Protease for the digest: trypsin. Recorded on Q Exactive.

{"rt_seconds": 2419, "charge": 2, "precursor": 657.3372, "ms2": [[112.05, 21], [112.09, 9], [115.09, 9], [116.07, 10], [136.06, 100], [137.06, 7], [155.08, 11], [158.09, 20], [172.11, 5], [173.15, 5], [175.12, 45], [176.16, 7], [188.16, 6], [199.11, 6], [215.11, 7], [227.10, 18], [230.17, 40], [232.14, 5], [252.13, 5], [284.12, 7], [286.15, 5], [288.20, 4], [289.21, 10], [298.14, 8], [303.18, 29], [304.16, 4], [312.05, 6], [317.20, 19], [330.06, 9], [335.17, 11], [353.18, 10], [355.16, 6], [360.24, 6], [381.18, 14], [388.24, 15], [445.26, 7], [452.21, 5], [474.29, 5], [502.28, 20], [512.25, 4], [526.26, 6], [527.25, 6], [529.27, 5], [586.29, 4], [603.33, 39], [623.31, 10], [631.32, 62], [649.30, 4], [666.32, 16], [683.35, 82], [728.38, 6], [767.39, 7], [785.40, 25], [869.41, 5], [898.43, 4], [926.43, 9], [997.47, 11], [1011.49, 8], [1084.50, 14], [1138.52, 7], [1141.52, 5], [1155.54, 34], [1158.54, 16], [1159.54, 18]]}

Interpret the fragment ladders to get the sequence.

The 2+ precursor at m/z 657.3372 corresponds to a neutral mass of 1312.660 Da.

y series, C-terminal end first, starting from the mass of water plus a proton (19.018):
y1 175.12: +156.10 = R
y2 232.14: +57.02 = G
y3 303.18: +71.04 = A
y5 529.27: +226.09 = a gap that could be E + P
y6 586.29: +57.02 = G
y7 683.35: +97.06 = P
y? 869.41: +186.06 = a gap that could be W, or A + D, or E + G
y? 926.43: +57.02 = G
y? 997.47: +71.04 = A
Taking the last y ion from MH+ leaves 316.20 = S with the terminal +229.16

b ions, from the N-terminus, starting at a proton (1.007):
b1 317.20: +316.19 = S with the terminal +229.16
b2 388.24: +71.04 = A
b3 445.26: +57.02 = G
b4 502.28: +57.02 = G
b5 631.32: +129.04 = E
b6 728.38: +97.06 = P
b7 785.40: +57.02 = G
b9 1011.49: +226.09 = a gap that could be E + P
Interval from the last b ion to the full peptide (MH+ less H2O): 284.17 = a gap that could be Q + R

These singly charged ions give only part of the sequence: (+229.16)-SAGGEPG[gap 226.09]AGR.

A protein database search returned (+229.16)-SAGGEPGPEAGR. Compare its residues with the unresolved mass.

226.09 Da is PE, whose residues add up to 226.095.
The peptide's calculated mass is 1312.657 Da.

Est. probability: 99%
Labelled peaks:
175.12,y1
232.14,y2
303.18,y3
529.27,y5
586.29,y6
683.35,y7
869.41,y9
926.43,y10
997.47,y11
317.20,b1
388.24,b2
445.26,b3
502.28,b4
631.32,b5
728.38,b6
785.40,b7
1011.49,b9
158.09,y1-NH3
215.11,y2-NH3
286.15,y3-NH3
512.25,y5-NH3
666.32,y7-NH3
767.39,b7-H2O
289.21,a1
360.24,a2
474.29,a4
603.33,a5
155.08,int PG
199.11,int EP-CO
227.10,int EP
252.13,int PGP
284.12,int GEP
298.14,int PEA
355.16,int GPEA
381.18,int EPGP
452.21,int PGPEA
112.09,imm. R-NH3
230.17,intact tag